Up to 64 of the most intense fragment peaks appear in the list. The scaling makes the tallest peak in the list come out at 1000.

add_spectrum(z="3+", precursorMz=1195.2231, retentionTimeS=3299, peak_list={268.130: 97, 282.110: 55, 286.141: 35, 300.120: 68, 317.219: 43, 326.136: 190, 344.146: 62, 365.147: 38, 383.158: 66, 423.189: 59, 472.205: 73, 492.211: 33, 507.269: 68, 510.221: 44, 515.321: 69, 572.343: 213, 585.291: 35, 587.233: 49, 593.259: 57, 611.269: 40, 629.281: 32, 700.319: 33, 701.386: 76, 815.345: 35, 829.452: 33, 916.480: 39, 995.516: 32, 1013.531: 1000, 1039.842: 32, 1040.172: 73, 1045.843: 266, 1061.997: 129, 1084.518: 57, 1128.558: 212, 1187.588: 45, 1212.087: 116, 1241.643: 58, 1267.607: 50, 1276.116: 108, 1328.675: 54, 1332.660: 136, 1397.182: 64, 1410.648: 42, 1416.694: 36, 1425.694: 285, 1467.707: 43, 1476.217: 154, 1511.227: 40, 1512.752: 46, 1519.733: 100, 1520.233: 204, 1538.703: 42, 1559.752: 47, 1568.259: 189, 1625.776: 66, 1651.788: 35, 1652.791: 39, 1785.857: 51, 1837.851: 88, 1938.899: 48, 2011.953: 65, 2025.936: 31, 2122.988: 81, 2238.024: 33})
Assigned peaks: none
Sequence: not identified
Observed mass: 3582.647 Da

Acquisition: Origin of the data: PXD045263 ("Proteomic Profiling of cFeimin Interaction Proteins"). Sample origin: Homo sapiens. Sample details: strain: HSkMC; material: skeletal muscle cells; genotype: overexpression of Flag-tagged cFeimin; treatment: adenoviral infection; bait Flag-cFeimin; time: 48 h differentiation; extract: anti-Flag (DYKDDDK) agarose pull-down; fraction: gel region 50-75 kDa. Digested with trypsin. Acquisition: HCD on Orbitrap Fusion.